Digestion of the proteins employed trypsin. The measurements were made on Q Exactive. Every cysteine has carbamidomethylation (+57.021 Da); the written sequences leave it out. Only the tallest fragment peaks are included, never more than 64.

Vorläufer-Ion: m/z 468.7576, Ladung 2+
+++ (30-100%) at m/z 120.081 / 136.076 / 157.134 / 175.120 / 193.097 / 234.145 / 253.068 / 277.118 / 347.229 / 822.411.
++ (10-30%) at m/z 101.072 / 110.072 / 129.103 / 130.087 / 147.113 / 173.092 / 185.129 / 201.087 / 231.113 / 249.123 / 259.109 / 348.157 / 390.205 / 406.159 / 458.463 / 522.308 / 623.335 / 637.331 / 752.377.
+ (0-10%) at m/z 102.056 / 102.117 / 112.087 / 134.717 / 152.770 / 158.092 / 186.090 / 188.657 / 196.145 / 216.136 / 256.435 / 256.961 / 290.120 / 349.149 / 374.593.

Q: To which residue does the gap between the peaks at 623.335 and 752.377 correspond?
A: Observed 129.042, residue mass 129.043, matched to glutamate (E).

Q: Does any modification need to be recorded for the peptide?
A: Nope.

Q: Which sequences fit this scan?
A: LAEFELSK
Assignment confidence: almost certain
Also possible: none in contention

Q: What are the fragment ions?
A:
102.06,imm. E
120.08,imm. F
129.10,y(1)-H2O
130.09,y(1)-NH3
147.11,y(1)
157.13,a(2)
185.13,b(2)
216.14,y(2)-H2O
234.15,y(2)
347.23,y(3)
348.16,AEF internal
390.21,FEL internal
406.16,EFE internal
623.34,y(5)
752.38,y(6)